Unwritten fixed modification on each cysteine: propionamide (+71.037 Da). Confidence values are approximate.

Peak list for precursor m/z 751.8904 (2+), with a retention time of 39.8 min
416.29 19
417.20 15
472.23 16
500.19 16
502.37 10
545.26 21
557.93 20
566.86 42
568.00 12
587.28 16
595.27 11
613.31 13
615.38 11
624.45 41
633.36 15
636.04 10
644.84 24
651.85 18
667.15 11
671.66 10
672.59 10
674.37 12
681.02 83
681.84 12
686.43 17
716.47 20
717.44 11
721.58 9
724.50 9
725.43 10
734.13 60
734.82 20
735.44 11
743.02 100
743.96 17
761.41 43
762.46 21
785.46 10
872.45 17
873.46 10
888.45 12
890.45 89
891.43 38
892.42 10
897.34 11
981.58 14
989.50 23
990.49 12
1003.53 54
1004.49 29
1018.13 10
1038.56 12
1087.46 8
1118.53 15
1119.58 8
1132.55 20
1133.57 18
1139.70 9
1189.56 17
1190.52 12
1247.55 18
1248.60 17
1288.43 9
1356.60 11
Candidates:
1. AALDEIESEEIRK [0.99]
PTMs: none
Chemical formula: C63H107N17O25
Error: +2.6 ppm
Intensity explained: 59%
Marked peaks: 416.29: y3; 472.23: a5; 500.19: b5; 502.37: y8 2+; 545.26: y4; 566.86: y9 2+; 595.27: b6-H2O; 613.31: b6; 624.45: y10 2+; 674.37: y5; 681.02: y11 2+; 716.47: y12 2+; 743.02: prec-H2O 2+; 761.41: y6; 762.46: y6 13C; 872.45: y7-H2O; 890.45: y7; 891.43: y7 13C; 1003.53: y8; 1004.49: y8 13C; 1087.46: b10; 1132.55: y9; 1133.57: y9 13C; 1247.55: y10; 1248.60: y10 13C; 1356.60: b12

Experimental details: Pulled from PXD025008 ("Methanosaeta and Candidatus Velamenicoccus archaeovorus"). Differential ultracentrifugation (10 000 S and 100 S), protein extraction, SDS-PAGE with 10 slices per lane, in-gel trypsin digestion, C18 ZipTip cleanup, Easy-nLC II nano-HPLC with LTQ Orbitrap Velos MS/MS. Digestion: trypsin. Measured on LTQ Orbitrap Velos (CID). Fragment m/z values are accurate only to about 0.5.